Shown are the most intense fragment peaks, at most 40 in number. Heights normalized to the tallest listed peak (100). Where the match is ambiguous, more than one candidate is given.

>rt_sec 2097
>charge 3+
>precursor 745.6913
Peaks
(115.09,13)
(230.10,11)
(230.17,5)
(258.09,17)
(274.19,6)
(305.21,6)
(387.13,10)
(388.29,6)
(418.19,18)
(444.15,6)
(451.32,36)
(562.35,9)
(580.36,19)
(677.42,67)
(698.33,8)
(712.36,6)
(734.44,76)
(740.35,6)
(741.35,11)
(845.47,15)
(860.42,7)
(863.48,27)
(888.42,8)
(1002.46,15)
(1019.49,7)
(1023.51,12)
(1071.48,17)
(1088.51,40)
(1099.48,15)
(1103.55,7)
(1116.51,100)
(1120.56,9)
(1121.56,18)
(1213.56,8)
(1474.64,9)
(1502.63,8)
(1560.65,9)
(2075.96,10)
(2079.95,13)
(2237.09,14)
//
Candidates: {"TC(+57.02)RPPQFGGNPC(+57.02)EGPEK(+304.21)": "very strong, 99%"}
Molecular formula: C88[13C]7H148N26[15N]2O30S2; Calculated monoisotopic mass: 2234.0533 Da; Intensity explained: 50%; Backbone bonds with an ion: 9 of 16; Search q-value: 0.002; Taxon: Rattus norvegicus; Order not fixed by the main ion series: T1-R3, P4-Q6, F7-N10
Fragment annotation: 451.32: y1, 580.36: y2, 677.42: y3, 734.44: y4, 863.48: y5, 1023.51: y6, 1120.56: y7, 418.19: b3, 740.35: b6, 562.35: y2-H2O, 845.47: y5-H2O, 712.36: a6, 230.10: int. PC(+57.02)-CO, 258.09: int. PC(+57.02), 387.13: int. PC(+57.02)E, 444.15: int. PC(+57.02)EG, 305.21: whole tag

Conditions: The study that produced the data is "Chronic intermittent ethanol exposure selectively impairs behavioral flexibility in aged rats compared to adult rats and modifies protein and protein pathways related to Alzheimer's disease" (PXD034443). The analysed material came from Rattus norvegicus. Recorded for this sample: material: hippocampus; time: young adult (8 weeks old at start); tmt mix: ethanol gavage and water gavage rats; fraction: 13. enzyme=trypsin. Instrument used: Q Exactive HF.